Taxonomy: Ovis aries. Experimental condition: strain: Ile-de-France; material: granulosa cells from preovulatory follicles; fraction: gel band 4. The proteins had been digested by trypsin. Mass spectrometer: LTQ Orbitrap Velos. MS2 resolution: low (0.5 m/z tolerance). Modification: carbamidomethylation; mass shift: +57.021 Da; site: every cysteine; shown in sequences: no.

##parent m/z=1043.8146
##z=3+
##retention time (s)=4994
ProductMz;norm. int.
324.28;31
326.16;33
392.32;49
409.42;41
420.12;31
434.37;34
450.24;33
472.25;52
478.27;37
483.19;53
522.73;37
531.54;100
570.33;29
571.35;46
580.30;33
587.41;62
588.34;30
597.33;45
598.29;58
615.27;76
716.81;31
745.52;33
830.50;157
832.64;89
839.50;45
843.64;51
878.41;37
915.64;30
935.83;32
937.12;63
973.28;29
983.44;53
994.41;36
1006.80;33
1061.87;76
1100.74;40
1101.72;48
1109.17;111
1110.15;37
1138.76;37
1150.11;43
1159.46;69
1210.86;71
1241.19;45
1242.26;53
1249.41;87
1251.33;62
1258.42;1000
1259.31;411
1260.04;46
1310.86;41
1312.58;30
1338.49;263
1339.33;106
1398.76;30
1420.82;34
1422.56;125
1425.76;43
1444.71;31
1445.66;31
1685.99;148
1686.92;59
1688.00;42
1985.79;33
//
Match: no peptide assigned